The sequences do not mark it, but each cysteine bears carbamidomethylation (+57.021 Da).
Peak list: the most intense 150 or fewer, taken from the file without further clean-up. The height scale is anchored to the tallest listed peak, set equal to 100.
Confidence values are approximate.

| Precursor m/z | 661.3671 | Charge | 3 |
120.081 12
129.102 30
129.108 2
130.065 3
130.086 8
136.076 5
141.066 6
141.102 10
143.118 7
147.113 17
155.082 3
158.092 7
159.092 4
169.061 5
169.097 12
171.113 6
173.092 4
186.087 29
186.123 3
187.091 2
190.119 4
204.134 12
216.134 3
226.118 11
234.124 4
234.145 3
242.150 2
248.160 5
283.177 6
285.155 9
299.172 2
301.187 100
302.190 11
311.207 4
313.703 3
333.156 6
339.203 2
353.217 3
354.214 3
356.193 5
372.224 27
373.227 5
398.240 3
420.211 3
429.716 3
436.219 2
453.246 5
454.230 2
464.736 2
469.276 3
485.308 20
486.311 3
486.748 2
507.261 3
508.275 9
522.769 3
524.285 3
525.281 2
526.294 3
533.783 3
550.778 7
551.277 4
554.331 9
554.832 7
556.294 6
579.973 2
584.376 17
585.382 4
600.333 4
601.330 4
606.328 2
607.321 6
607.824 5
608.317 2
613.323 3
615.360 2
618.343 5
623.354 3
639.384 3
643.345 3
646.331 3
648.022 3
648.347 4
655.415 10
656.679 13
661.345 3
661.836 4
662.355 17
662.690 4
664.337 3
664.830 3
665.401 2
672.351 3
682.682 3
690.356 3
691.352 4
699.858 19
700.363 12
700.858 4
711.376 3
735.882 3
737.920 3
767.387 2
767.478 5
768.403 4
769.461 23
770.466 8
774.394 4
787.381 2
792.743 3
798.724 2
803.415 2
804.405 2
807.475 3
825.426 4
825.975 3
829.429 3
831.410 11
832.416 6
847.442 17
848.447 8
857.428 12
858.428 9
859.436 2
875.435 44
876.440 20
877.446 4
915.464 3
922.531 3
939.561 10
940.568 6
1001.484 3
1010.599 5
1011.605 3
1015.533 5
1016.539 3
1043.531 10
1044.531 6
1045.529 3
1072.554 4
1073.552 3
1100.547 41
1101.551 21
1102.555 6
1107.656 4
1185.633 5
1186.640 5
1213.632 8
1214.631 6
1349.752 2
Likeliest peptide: ANFPRSTTPAGLNAVLAPGK
Assignment confidence: very strong
Next best: none close
Modified residues: none
Calculated mass: 1981.0745 Da
Precursor mass error: +2.5 ppm
Matched intensity: 75%
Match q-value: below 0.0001
Source protein: Transcription initiation factor TFIID subunit 4 isoform X1 (LOC113504292, A0A7E5WNR5)
Protein positions: 598-617
Taxon: Trichoplusia ni
Neutral mass: 1981.079 Da
Matched peaks:
- y(3), 301.187
- b(8), 875.435
- b(11), 1100.547
- y(1)-H2O, 129.102
- b(2), 186.087
- y(4), 372.224
- y(8), 769.461
- b(11)+i, 1101.551
- y(5), 485.308
- b(8)+i, 876.440
- b(14)(2+), 699.858
- y(1), 147.113
- y(6), 584.376
- a(8), 847.442
- Imm-F, 120.081
- int PA, 169.097
- y(2), 204.134
- b(14)(2+)+i, 700.363
- b(8)-H2O, 857.428
- int PAG, 226.118
- y(3)+i, 302.190
- y(10), 939.561
- b(10), 1043.531
- y(7), 655.415
- int PA-CO, 141.102
- b(8)-H2O+i, 858.428
- y(12)(2+), 554.331
- int GLN, 285.155
- y(8)+i, 770.466
- y(1)-NH3, 130.086
- a(8)+i, 848.447
- b(12), 1213.632
- int GL-CO, 143.118
- b(11)(2+), 550.778
- a(2), 158.092
- y(12)(2+)+i, 554.832
- b(10)+i, 1044.531
- b(3), 333.156
- b(11)+2i, 1102.555
- y(10)+i, 940.568
- int GL, 171.113
- b(12)(2+), 607.321
- y(3)-H2O, 283.177
- b(12)+i, 1214.631
- b(12)(2+)+i, 607.824
- a(12), 1185.633
- b(2)-NH3, 169.061
- int AGLN, 356.193
- a(10), 1015.533
- int PAGLN, 453.246
- y(4)+i, 373.227
- y(11), 1010.599
- a(12)+i, 1186.640
- b(11)(2+)+i, 551.277
- b(7), 774.394
- y(12), 1107.656
- a(11), 1072.554
- y(6)+i, 585.382
- b(14)-NH3(2+), 691.352
- b(8)+2i, 877.446
- b(14)(2+)+2i, 700.858
- b(13)(2+), 664.337
- b(10)+2i, 1045.529
- int LNAV, 398.240
- y(2)-H2O, 186.123
- y(5)+i, 486.311
- a(10)+i, 1016.539
- y(4)-H2O, 354.214
- int PG, 155.082
- int PAGLNA, 524.285
- y(10)-NH3, 922.531
- y(11)+i, 1011.605
- a(11)+i, 1073.552
- int PAGL, 339.203
- b(2)+i, 187.091
- b(9)(2+), 486.748
- int AGL, 242.150
- int LNA, 299.172
- b(8)-H2O+2i, 859.436

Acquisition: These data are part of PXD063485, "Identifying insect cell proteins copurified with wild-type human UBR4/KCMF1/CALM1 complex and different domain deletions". The sample was sourced from Trichoplusia ni. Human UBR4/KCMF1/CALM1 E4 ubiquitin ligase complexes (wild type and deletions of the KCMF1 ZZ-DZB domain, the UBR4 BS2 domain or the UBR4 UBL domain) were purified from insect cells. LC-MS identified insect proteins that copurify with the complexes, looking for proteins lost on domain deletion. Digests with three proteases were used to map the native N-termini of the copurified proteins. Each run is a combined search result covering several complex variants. Conditions of this sample: strain: High Five cells; material: purified recombinant human UBR4/KCMF1/CALM1 complex with copurified insect proteins; extract: HisTrap affinity and size-exclusion purification. Proteins were cut into peptides with trypsin. Spectra from Orbitrap Exploris 480, fragmentation method HCD.